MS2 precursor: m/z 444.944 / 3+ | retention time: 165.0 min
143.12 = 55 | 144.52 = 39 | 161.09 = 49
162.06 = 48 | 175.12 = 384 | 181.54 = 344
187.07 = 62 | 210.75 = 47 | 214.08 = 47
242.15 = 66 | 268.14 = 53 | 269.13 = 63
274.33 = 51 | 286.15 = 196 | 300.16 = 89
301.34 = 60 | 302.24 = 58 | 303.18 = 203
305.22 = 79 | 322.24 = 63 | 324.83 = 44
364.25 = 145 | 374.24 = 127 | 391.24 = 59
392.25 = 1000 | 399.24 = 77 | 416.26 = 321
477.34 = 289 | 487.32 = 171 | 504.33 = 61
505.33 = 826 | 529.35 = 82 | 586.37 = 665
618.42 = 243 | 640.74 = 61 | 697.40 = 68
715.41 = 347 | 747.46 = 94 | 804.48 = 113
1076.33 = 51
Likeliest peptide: (tmtpro)-SLLEGLLQR (confidence 99%)
Modifications: a TMTpro tag on the N-terminus; Calculated monoisotopic mass: 1331.8097 Da; Intensity explained: 80%; Bonds covered: 8 of 8; Neutral mass: 1331.810 Da
Identified fragments: 392.25 = b1 | 505.33 = b2 | 586.37 = y5 | 175.12 = y1 | 715.41 = y6 | 416.26 = y3 | 477.34 = a2 | 618.42 = b3 | 303.18 = y2 | 286.15 = y2-17 | 487.32 = b2-18 | 364.25 = a1 | 804.48 = b5 | 747.46 = b4 | 300.16 = int LEG | 529.35 = y4 | 305.22 = whole tag | 399.24 = y3-17 | 697.40 = y6-18 | 242.15 = int LQ | 187.07 = int EG

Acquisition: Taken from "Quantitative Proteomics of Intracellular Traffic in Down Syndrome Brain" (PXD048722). Sample from Mus musculus. The study asks whether chronic fluoxetine treatment in young adulthood changes the synaptic proteome of the cerebral cortex in the Ts65Dn Down syndrome mouse model compared with euploid littermates. Male trisomic and euploid mice received fluoxetine or water from 28 to 88 days of age (4 per group), and synaptic fractions were compared by multiplexed quantitative proteomics. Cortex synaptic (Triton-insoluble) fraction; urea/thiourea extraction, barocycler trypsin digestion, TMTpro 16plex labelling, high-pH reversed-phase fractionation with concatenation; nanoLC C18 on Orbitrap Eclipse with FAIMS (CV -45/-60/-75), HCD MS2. Recorded for this sample: strain: Ts65Dn x B6C3F1 offspring; material: cerebral cortex synaptic fraction; extract: Triton-insoluble synaptic fraction. Digestion protease: trypsin.